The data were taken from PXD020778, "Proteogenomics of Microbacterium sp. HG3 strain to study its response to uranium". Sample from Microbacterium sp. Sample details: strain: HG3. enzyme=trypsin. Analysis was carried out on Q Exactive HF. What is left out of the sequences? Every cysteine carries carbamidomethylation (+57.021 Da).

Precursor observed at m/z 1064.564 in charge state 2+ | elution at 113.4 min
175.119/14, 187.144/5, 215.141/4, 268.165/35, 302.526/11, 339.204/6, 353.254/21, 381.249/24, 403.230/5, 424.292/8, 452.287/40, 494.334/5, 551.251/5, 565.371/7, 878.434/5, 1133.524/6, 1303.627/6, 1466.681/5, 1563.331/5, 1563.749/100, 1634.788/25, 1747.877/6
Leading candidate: IPGLLAPYGLAMENLGDIDR, probability 0.90
PTMs: none
Elemental formula: C95H154N24O29S
Theoretical neutral mass: 2127.1034 Da
Intensity explained: 84%
Order taken from the database: I1-G3, P7-Y8, G9-L10, A11-D17, I18-D19
Ions assigned:
175.119/14 y1, 187.144/5 ?, 215.141/4 ?, 268.165/35 b3, 302.526/11 ?, 339.204/6 ?, 353.254/21 a4, 381.249/24 b4, 403.230/5 y3, 424.292/8 ?, 452.287/40 internal PGLLA, 494.334/5 b5, 551.251/5 ?, 565.371/7 b6, 878.434/5 ?, 1133.524/6 y10, 1303.627/6 y12, 1466.681/5 ?, 1563.331/5 ?, 1563.749/100 y14, 1634.788/25 y15, 1747.877/6 y16